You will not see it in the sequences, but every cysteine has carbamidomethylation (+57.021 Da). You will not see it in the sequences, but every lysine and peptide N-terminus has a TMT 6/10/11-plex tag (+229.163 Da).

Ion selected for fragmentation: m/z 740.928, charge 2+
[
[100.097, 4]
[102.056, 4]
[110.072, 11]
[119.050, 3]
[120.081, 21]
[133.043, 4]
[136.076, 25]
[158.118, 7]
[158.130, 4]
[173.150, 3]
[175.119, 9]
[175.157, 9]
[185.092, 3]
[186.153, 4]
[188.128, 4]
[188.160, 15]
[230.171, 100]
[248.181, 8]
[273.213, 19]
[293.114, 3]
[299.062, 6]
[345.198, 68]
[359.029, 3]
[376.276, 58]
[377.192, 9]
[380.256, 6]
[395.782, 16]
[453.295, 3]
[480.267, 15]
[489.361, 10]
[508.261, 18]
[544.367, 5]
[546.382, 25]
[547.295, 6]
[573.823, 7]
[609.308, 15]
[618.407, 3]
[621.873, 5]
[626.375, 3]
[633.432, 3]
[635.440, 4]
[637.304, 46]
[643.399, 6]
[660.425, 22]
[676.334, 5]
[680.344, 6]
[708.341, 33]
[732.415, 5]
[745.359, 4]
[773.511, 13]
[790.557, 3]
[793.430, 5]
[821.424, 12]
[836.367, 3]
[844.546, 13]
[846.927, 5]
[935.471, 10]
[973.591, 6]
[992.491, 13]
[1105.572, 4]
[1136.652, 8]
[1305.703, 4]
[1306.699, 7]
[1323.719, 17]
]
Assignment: DYEALNGLK
Conf.: 99%
Modified residues: only the fixed ones | Elemental formula: C61[13C]8H111N13[15N]2O20 | Theoretical neutral mass: 1479.8339 Da | Bonds covered: 8 of 8 | Precursor neutral mass: 1479.841 Da
Peak annotations:
102.06: E immonium
136.08: Y immonium
230.17: tag ion
293.11: int(YE)
345.20: b1
376.28: y1
480.27: a2
489.36: y2
508.26: b2
546.38: y3
609.31: a3
637.30: b3
643.40: y4-NH3
660.43: y4
680.34: a4
708.34: b4
732.42: precursor-NH3++
773.51: y5
793.43: a5
821.42: b5
844.55: y6
935.47: b6
973.59: y7
992.49: b7
1105.57: b8
1136.65: y8

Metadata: Sampled organism(s): Mus musculus. Experimental condition: strain: C57BL/6 background; material: tibialis anterior muscle; health: mixed: healthy and Duchenne muscular dystrophy models; time: 80 weeks of age; multiplexed genotypes: wild type, mdx, mdx52 (3 mice each); fraction: IEF fraction 38. Enzymatic digestion was performed using trypsin. Acquisition details: instrument Q Exactive, fragmentation HCD.